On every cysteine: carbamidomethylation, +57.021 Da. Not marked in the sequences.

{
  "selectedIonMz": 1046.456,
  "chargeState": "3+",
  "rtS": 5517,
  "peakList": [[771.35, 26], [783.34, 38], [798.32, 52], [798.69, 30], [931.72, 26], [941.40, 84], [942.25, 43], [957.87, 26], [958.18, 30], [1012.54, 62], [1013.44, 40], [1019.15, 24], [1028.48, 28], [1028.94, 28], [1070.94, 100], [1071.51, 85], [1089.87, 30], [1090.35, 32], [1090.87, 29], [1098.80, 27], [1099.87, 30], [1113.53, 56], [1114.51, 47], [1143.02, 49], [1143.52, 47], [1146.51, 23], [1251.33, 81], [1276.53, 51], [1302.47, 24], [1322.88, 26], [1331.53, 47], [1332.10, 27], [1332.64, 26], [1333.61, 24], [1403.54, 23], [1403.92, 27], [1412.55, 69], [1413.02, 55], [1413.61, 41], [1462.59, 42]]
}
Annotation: y7 783.34; y9 941.40; y10 1012.54; y11 1113.53; y12 1276.53; y18++ 958.18; y20++ 1070.94; y22++ 1143.02; y24++ 1251.33; y25++ 1331.53; y26++ 1412.55; y27++ 1462.59; b17++ 931.72; b20++ 1098.80; b24++ 1302.47; y26-H2O++ 1403.54; y9 isotope 942.25; y10 isotope 1013.44
Suggested sequence: TLVYCSEGSPEGFDPSLYTAGTTFDASSR and a sodium ion in place of a proton (+21.982 Da), position not fixed by the fragments
ID confidence: 0.40
Alternatives: something unlisted [0.60]
Observed mass: 3136.346 Da

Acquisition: The sample was obtained from Rhizobium cf. leguminosarum. Conditions of this sample: material: whole cell lysate; treatment: sulfoquinovose. Digestion: trypsin. Recorded with CID fragmentation (instrument: LTQ Orbitrap Elite). MS2 resolution: low (0.5 m/z tolerance).